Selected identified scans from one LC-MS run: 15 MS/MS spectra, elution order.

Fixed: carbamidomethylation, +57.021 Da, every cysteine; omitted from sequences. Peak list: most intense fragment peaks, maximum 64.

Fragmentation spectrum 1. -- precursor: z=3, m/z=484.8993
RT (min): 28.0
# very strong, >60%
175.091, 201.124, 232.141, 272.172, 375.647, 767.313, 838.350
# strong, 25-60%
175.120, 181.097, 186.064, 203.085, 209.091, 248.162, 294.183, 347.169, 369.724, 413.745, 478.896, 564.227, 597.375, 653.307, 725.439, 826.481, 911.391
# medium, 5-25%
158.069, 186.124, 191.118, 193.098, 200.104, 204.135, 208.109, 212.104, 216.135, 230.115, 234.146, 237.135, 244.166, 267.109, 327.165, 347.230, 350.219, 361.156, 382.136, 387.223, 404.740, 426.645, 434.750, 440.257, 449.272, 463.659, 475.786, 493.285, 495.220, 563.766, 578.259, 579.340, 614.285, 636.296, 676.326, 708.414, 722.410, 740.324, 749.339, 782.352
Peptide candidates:
1. QPTSKEECAQFK (90%)
Explained intensity: 14%; Observed mass: 1451.676 Da; Stretches of unproven order: Q1-P2, S4-K5, A9-Q10, F11-K12
Fragment matches:
- b2-H2O, 208.109
- b2-NH3, 209.091
- y2, 294.183
- b3, 327.165
- precursor-H2O+++, 478.896
- y4, 493.285
- y9++, 563.766
- y10++, 614.285
- y5, 653.307
- y6, 782.352
- y7, 911.391

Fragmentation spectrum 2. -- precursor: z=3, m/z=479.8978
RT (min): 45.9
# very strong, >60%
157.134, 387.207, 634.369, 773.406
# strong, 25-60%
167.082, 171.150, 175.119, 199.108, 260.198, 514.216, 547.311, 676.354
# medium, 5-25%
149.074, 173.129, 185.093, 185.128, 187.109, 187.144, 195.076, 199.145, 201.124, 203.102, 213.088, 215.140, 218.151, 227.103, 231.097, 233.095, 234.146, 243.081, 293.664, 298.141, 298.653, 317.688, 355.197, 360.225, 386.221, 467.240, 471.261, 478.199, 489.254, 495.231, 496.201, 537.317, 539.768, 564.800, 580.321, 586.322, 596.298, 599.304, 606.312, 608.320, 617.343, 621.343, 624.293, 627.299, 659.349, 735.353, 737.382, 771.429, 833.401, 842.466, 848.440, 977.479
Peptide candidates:
1. EMVTELEKDESK (90%)
Explained intensity: 9%; Observed mass: 1436.672 Da; Stretches of unproven order: E1-V3, K8-E10, S11-K12
Fragment matches:
- y4-NH3++, 231.097
- a2, 233.095
- y2, 234.146
- b2-H2O, 243.081
- y9++, 539.768
- y5, 606.312
- y6, 735.353
- y7, 848.440
- y8, 977.479
Probably mixed in: VVLGSAAAHPPPPAR (3+, m/z 480.61): y1 175.119, b2 199.145, y5 537.317, y6 634.369, y7 771.429, y8 842.466

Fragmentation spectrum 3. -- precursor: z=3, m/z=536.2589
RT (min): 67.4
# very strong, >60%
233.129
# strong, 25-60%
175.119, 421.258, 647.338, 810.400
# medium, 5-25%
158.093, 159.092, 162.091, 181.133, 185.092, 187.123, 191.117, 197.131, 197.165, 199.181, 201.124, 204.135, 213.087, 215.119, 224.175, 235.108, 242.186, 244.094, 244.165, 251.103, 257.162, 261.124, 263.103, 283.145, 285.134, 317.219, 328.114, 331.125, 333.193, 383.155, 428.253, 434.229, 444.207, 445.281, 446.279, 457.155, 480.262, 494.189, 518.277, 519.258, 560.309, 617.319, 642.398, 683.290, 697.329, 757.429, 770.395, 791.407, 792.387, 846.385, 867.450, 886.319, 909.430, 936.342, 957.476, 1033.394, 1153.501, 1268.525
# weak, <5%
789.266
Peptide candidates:
1. KIPDDEYEHFWK (90%)
Explained intensity: 13%; Observed mass: 1605.755 Da; Stretches of unproven order: K1-I2, D5-E6, Y7-E8, W11-K12
Fragment matches:
- W immonium, 159.092
- b2-H2O, 224.175
- b2, 242.186
- y2, 333.193
- y3, 480.262
- y4, 617.319
- y10++, 683.290
- y6, 909.430
- y8, 1153.501
- y9, 1268.525

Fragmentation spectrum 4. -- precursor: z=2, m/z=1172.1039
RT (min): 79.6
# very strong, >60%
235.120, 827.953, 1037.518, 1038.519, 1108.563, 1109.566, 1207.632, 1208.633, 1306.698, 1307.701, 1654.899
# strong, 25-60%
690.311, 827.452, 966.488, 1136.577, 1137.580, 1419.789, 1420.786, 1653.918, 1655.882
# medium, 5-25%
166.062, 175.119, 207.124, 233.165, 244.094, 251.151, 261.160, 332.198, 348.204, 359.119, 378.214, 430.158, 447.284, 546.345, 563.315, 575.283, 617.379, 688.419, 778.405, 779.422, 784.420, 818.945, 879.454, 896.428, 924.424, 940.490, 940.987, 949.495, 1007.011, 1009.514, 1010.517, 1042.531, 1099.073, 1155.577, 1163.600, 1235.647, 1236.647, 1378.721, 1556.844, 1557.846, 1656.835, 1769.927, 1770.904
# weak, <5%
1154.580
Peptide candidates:
1. FLADQDPHLVVAASTSQSSTLR (99%)
Explained intensity: 47%; Observed mass: 2342.193 Da; Stretches of unproven order: F1-L2, D4-Q5, L9-V10, S16-Q17, S18-L21
Fragment matches:
- y1, 175.119
- a2, 233.165
- b2, 261.160
- b3, 332.198
- int(PHL), 348.204
- int(DQD), 359.119
- int(ADQD), 430.158
- int(PHLVV), 546.345
- y5, 563.315
- b5, 575.283
- int(PHLVVA), 617.379
- b6, 690.311
- y7, 778.405
- y16-NH3++, 818.945
- y16++, 827.452
- y8, 879.454
- a8, 896.428
- b8, 924.424
- y18-NH3++, 940.490
- y18-NH3++ 13C, 940.987
- y9, 966.488
- y11, 1108.563
- y11 13C, 1109.566
- b10, 1136.577
- b10 13C, 1137.580
- precursor-NH3++, 1163.600
- y12, 1207.632
- y12 13C, 1208.633
- b11, 1235.647
- b11 13C, 1236.647
- y14, 1419.789
- y15, 1556.844

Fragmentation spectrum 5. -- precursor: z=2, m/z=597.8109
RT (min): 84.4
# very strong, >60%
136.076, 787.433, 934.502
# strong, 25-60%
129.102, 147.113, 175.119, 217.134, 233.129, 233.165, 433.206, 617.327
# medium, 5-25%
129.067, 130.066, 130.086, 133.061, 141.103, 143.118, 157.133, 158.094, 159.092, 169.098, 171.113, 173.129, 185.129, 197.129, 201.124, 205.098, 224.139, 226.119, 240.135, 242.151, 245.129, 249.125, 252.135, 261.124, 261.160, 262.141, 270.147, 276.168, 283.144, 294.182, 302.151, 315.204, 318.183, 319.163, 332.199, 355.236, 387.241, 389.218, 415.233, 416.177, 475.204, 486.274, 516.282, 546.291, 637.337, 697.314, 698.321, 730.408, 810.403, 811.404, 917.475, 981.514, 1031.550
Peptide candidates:
1. YPFGLAINGDK (99%)
Explained intensity: 70%; Observed mass: 1193.607 Da; Stretches of unproven order: none
Fragment matches:
- y1-H2O, 129.102
- y1-NH3, 130.086
- Y immonium, 136.076
- int(GL-CO), 143.118
- y1, 147.113
- int(LA-CO), 157.133
- int(GL), 171.113
- int(LA), 185.129
- int(FG), 205.098
- int(PF-CO), 217.134
- a2, 233.129
- int(GLA), 242.151
- int(PF), 245.129
- b2, 261.124
- y2, 262.141
- int(PFG), 302.151
- int(FGL), 318.183
- y3, 319.163
- int(GLAI), 355.236
- int(FGLA), 389.218
- int(PFGL), 415.233
- y4-NH3, 416.177
- y4, 433.206
- int(PFGLA), 486.274
- y10++, 516.282
- y5, 546.291
- y6, 617.327
- y7, 730.408
- y8, 787.433
- y9-NH3, 917.475
- y9, 934.502
- y10, 1031.550

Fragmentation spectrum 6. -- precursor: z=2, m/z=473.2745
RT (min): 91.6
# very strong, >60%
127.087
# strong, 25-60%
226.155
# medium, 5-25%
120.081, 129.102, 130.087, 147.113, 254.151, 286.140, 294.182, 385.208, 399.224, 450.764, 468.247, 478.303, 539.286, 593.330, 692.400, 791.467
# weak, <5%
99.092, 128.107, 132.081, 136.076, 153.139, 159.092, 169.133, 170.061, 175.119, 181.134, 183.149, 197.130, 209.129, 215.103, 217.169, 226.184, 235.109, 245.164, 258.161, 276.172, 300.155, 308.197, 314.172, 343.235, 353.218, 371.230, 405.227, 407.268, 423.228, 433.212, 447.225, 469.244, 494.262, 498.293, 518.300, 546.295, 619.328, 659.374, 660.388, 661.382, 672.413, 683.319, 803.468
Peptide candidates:
1. [Gln->pyro-Glu]-QIKDALFK (99%)
Explained intensity: 27%; Observed mass: 944.534 Da; Stretches of unproven order: Q1-K3
Fragment matches:
- F immonium, 120.081
- y1-H2O, 129.102
- y1-NH3, 130.087
- y1, 147.113
- a2, 197.130
- y2-H2O, 276.172
- y2, 294.182
- int(DAL), 300.155
- b3, 353.218
- y3, 407.268
- int(DALF), 447.225
- b4, 468.247
- y4, 478.303
- b5, 539.286
- y5, 593.330

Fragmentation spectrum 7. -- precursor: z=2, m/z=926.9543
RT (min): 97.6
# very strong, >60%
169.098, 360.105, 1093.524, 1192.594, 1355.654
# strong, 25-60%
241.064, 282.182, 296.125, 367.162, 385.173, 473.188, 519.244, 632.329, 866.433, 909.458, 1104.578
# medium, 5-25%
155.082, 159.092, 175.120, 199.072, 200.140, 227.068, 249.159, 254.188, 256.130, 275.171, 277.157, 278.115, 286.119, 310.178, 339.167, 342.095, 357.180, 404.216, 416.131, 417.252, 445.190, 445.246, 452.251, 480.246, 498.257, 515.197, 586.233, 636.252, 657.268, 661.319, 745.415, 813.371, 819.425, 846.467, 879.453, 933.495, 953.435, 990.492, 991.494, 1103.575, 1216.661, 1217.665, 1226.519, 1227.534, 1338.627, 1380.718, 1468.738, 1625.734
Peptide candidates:
1. ESPAIYVCSTLLDEGAK (99%)
Explained intensity: 56%; Observed mass: 1851.894 Da; Stretches of unproven order: E1-A4, G15-K17
Fragment matches:
- int(PA), 169.098
- b2-H2O, 199.072
- y2-H2O, 200.140
- int(IY-CO), 249.159
- int(SPA), 256.130
- y3, 275.171
- int(IY), 277.157
- int(PAI), 282.182
- b3-H2O, 296.125
- a4, 357.180
- b4-H2O, 367.162
- b4, 385.173
- y4, 404.216
- int(PAIY), 445.246
- b5-H2O, 480.246
- b5, 498.257
- y5, 519.244
- y6, 632.329
- b6, 661.319
- y7, 745.415
- y8, 846.467
- y9, 933.495
- y10, 1093.524
- y11, 1192.594
- y12-NH3, 1338.627
- y12, 1355.654
- y13, 1468.738

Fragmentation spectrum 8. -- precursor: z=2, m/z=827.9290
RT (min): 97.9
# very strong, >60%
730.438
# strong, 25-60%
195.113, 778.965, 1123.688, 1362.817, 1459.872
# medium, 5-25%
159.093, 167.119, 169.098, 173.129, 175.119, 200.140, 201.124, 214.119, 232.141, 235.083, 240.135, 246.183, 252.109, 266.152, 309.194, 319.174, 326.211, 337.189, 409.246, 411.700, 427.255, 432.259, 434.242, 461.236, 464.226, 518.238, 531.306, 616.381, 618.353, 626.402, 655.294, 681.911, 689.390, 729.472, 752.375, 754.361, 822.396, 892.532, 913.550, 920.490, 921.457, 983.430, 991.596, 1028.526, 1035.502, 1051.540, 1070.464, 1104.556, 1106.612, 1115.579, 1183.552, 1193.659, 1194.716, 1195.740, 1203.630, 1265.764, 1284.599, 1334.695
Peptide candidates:
1. LSNM[Oxidation]SDVYIAIISGR (90%)
Explained intensity: 14%; Observed mass: 1653.843 Da; Stretches of unproven order: L1-S2, N3-M4, A10-I11
Fragment matches:
- a2, 173.129
- y1, 175.119
- b2, 201.124
- y2, 232.141
- y3, 319.174
- y4, 432.259
- y6, 616.381
- y7, 729.472
- y8, 892.532
- y9, 991.596
- y10, 1106.612
- y11, 1193.659

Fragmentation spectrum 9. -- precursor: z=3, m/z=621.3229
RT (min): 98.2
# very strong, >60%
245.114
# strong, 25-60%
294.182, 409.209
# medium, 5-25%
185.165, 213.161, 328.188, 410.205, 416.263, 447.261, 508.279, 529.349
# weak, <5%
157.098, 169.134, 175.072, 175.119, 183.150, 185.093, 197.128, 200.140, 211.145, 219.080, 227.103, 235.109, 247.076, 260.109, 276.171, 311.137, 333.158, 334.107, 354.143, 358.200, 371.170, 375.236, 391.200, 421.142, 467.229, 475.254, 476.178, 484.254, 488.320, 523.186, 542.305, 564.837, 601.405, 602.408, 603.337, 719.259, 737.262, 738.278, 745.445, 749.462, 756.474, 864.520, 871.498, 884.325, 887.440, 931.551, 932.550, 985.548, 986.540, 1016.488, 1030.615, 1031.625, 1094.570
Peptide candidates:
1. QNQIESQYDNLLGLAR (90%)
Explained intensity: 7%; Observed mass: 1860.947 Da; Stretches of unproven order: Q1-Q3, E5-Y8, N10-L11, G13-A15
Fragment matches:
- y1, 175.119
- b3-NH3, 354.143
- b3, 371.170
- y4, 416.263
- b4-NH3, 467.229
- b4, 484.254
- y5, 529.349
- y7, 756.474
- y8, 871.498

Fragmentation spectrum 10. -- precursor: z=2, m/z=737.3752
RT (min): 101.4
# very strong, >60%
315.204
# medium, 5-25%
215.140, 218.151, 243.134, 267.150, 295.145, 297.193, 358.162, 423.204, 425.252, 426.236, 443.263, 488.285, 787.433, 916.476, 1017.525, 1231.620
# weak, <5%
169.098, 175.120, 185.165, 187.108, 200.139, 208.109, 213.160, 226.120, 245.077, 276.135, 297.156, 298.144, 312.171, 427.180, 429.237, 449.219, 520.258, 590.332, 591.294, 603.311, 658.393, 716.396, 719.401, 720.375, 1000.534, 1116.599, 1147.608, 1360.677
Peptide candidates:
1. LEDVTEALDALER (99%)
Explained intensity: 28%; Observed mass: 1472.736 Da; Stretches of unproven order: L1-E2, A10-E12
Fragment matches:
- y1, 175.120
- a2, 215.140
- b2, 243.134
- b3, 358.162
- y4, 488.285
- y5, 603.311
- y6, 716.396
- y7, 787.433
- y8, 916.476
- y9, 1017.525
- y10, 1116.599
- y11, 1231.620

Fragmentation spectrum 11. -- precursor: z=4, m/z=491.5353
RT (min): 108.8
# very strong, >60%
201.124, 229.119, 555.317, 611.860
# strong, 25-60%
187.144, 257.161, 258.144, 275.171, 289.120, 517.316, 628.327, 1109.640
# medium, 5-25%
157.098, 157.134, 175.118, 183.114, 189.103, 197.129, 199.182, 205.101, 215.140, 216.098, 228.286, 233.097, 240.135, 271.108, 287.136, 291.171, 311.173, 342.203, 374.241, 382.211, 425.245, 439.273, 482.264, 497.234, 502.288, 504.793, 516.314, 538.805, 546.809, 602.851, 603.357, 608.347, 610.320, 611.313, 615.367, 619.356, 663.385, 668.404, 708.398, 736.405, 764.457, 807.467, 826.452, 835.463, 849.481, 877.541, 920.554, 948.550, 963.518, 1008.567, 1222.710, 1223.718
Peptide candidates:
1. LDLANTLITMIRPHVQK (99%)
Explained intensity: 62%; Observed mass: 1962.112 Da; Stretches of unproven order: L1-D2, A4-T6, P13-H14, Q16-K17
Fragment matches:
- int(TL-CO), 187.144
- int(TL-H2O), 197.129
- a2, 201.124
- int(TM-CO), 205.101
- int(TL), 215.140
- int(NT), 216.098
- b2, 229.119
- int(TM), 233.097
- y2-H2O, 257.161
- y2-NH3, 258.144
- y2, 275.171
- int(ANT), 287.136
- b3, 342.203
- y3, 374.241
- y7++, 439.273
- y8++, 504.793
- y9-NH3++, 546.809
- y9++, 555.317
- y10-H2O++, 602.851
- y10-H2O++ 13C, 603.357
- y5, 608.347
- b6-H2O, 610.320
- b6-NH3, 611.313
- y10++, 611.860
- b6, 628.327
- y11++, 668.404
- y6, 764.457
- y7, 877.541
- y9, 1109.640
- y10, 1222.710
- y10 13C, 1223.718

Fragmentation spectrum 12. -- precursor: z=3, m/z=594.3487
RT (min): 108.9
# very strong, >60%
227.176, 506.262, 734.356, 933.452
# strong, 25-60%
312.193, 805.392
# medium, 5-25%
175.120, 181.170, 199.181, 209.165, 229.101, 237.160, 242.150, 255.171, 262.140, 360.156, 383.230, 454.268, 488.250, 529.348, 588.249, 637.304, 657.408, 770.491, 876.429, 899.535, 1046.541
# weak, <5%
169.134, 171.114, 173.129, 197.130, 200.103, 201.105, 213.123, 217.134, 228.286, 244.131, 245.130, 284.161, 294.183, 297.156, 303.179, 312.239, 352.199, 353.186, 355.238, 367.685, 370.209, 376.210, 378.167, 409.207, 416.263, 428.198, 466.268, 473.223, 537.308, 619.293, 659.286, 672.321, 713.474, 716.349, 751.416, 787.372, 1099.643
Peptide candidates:
1. QQLLAQSLELQLLQR (90%)
Explained intensity: 8%; Observed mass: 1780.024 Da; Stretches of unproven order: Q1-L3, L4-Q6, S7-L8
Fragment matches:
- y1, 175.120
- y2, 303.179
- b3-H2O, 352.199
- b3-NH3, 353.186
- b3, 370.209
- y3, 416.263
- b4-NH3, 466.268
- y4, 529.348
- b5-NH3, 537.308
- y5, 657.408
- b7-H2O, 751.416
- y6, 770.491
- y7, 899.535
- y9, 1099.643

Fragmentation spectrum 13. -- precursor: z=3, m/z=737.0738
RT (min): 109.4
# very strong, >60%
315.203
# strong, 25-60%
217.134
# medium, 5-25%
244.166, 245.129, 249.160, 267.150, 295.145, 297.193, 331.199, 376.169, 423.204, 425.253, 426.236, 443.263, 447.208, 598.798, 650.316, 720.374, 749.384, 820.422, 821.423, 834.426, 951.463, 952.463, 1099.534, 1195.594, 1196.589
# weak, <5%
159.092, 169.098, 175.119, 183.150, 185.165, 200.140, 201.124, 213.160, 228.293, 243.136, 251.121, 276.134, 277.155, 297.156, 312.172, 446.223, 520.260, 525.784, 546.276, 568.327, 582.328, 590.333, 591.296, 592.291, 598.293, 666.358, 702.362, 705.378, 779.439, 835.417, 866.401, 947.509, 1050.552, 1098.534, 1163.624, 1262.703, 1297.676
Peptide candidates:
1. TKADLHIVGDIVIELTEQSK (90%)
Explained intensity: 7%; Observed mass: 2208.200 Da; Stretches of unproven order: T1-H6, V8-D10, T16-K20
Fragment matches:
- b10++, 525.784
- b11++, 582.328
- y5, 592.291
- b6, 666.358
- y6, 705.378
- b7, 779.439
- y7, 834.426
- y8, 947.509
- b10, 1050.552
- b11, 1163.624
- b12, 1262.703
Probably mixed in: YLPFMAVGFDSPK (2+, m/z 736.37): y2 244.166, b2 277.155, y3 331.199, y4 446.223, y6 650.316, y7 749.384, y8 820.422, y9 951.463, y10 1098.534

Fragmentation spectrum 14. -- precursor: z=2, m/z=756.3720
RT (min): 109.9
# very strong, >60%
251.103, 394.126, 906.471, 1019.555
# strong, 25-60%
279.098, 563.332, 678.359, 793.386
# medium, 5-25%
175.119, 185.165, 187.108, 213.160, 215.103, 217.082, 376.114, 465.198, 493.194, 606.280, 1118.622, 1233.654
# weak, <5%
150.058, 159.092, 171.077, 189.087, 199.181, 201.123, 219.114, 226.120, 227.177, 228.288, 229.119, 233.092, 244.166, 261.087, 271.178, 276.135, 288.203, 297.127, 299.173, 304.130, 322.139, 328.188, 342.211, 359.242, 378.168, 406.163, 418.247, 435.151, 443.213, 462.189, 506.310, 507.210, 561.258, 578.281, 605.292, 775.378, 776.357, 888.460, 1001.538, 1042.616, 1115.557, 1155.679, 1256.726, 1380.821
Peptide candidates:
1. DYDVLLDDGFALR (99%)
Explained intensity: 91%; Observed mass: 1510.729 Da; Stretches of unproven order: D1-Y2
Fragment matches:
- y1, 175.119
- int(VL-CO), 185.165
- int(DV-CO), 187.108
- int(LL-CO), 199.181
- int(LD-CO), 201.123
- int(VL), 213.160
- int(DV), 215.103
- int(FA), 219.114
- int(LL), 227.177
- int(LD), 229.119
- a2, 251.103
- b2-H2O, 261.087
- y2-NH3, 271.178
- int(GFA), 276.135
- b2, 279.098
- y2, 288.203
- int(DVL), 328.188
- y3-NH3, 342.211
- y3, 359.242
- b3-H2O, 376.114
- int(YDV), 378.168
- b3, 394.126
- int(DDGF), 435.151
- a4, 465.198
- b4, 493.194
- y4, 506.310
- y5, 563.332
- a5, 578.281
- b5, 606.280
- y6, 678.359
- y7-H2O, 775.378
- y7-NH3, 776.357
- y7, 793.386
- y8-H2O, 888.460
- y8, 906.471
- y9-H2O, 1001.538
- y9, 1019.555
- y10, 1118.622
- y11, 1233.654

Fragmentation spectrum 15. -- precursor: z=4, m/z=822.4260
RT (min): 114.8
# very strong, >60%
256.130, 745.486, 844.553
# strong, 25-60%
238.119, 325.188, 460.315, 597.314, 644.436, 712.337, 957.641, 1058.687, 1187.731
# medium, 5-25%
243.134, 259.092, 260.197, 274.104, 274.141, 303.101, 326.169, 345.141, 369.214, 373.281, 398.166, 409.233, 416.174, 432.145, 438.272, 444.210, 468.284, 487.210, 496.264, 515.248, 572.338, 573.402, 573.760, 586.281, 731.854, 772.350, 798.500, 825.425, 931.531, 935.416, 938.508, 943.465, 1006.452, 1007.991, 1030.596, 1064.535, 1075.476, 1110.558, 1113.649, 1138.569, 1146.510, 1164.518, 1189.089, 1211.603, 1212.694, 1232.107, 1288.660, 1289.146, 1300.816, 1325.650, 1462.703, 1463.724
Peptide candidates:
1. ATTLPNIISTFIEYFLHNTGDLIDTSPHR (99%)
Explained intensity: 38%; Observed mass: 3285.675 Da; Stretches of unproven order: A1-T3, L4-I7, S9-F11, Y14-L16, G20-D21, P27-R29
Fragment matches:
- y6+++, 238.119
- b3-H2O, 256.130
- int(TGD), 274.104
- b3, 274.141
- int(LPN), 325.188
- b4-H2O, 369.214
- y3, 409.233
- int(LPNI), 438.272
- y4, 496.264
- y5, 597.314
- y6, 712.337
- y13++, 731.854
- y7, 825.425
- y8, 938.508
- y16++, 943.465
- y17++, 1007.991
- y18++, 1064.535
- y10, 1110.558
- y11, 1211.603
- y21++, 1232.107
- y22++, 1288.660
- y12, 1325.650
- y13, 1462.703

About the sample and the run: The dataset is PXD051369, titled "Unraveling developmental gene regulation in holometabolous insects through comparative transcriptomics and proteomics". In terms of species, the sample is from Bombyx mori. Conditions of this sample: material: whole animal; time: pupa, day 3 post-pupation; stage: pupa. The enzyme used for digestion was trypsin. MS instrument: Orbitrap Exploris 480 | fragmentation: HCD.